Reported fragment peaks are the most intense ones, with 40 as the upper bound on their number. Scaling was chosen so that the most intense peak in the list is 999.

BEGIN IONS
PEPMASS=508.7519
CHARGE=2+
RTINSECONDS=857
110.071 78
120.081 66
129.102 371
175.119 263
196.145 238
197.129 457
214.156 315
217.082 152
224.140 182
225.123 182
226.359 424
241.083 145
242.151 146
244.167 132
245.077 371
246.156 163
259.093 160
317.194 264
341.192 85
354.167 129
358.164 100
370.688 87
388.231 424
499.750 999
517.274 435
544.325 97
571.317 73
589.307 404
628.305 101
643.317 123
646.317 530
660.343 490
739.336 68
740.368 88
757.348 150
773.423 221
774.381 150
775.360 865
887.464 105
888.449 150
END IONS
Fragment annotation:
- y1, 175.119
- y2, 246.156
- y3, 317.194
- y4, 388.231
- y5, 517.274
- y6, 646.317
- y7, 775.360
- y8, 888.449
- b2, 242.151
- y6-H2O, 628.305
- y7-H2O, 757.348
- b2-H2O, 224.140
- b2-NH3, 225.123
- b3-NH3, 354.167
- a2, 214.156
- parent-H2O^2+, 499.750
- internal EE-H2O, 241.083
- internal EE, 259.093
Putative IDs:
1. QLEEEAAAR | 99%
Chemical formula: C41H69N13O17
Calculated monoisotopic mass: 1015.4934 Da
Explained intensity: 56%
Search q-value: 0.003
Source protein: Myosin-14 (MYH14, Q7Z406)
Measured neutral mass: 1015.489 Da
Peptide ends: one end was not made by the enzyme
Order not shown by the fragments: none

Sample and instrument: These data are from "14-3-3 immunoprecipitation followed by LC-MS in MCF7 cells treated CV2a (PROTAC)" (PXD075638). Origin (species): Homo sapiens. Sample details: strain: MCF7; material: cells; extract: pan-14-3-3 immunoprecipitation. Digestion was done with trypsin. The fragmentation method was HCD, and the measurements were made on Orbitrap Exploris 480.